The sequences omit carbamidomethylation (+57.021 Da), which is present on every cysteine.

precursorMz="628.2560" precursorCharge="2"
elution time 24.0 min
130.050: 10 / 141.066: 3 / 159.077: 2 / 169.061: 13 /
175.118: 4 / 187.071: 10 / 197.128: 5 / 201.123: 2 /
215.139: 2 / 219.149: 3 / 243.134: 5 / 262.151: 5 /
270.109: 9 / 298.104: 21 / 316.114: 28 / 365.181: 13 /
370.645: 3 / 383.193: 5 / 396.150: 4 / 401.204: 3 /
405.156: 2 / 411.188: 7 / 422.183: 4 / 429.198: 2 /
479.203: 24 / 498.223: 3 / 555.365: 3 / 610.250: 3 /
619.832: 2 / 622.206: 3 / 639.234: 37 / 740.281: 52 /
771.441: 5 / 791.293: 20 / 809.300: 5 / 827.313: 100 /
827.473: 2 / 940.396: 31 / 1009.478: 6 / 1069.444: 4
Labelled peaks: 159.08 a(2) | 169.06 b(2)-H2O | 175.12 y(1) | 187.07 b(2) | 201.12 LS internal | 215.14 EL-CO internal | 243.13 EL internal | 262.15 y(2) | 298.10 b(3)-H2O | 316.11 b(3) | 370.65 y(6)^2 | 401.20 a(4) | 405.16 y(3)-NH3 | 411.19 b(4)-H2O | 422.18 y(3) | 429.20 b(4) | 479.20 y(4) | 498.22 b(5)-H2O | 622.21 y(5)-NH3 | 639.23 y(5) | 740.28 y(6) | 809.30 y(7)-H2O | 827.31 y(7) | 940.40 y(8) | 1069.44 y(9)
Matches:
1. EGELSTCGCSR - 0.99
Precursor mass error: +0.4 ppm
Explained intensity: 80%
Bonds covered: 9 of 10
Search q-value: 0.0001
Stretches of unproven order: E1-G2

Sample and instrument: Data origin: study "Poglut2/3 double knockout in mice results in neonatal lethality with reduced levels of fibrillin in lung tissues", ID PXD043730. The sample derives from Mus musculus. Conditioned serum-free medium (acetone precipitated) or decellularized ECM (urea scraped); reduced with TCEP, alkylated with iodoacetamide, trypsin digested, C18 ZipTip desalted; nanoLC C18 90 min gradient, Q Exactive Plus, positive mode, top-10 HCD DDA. The peptides come from proteins digested with trypsin. Fragmentation: HCD.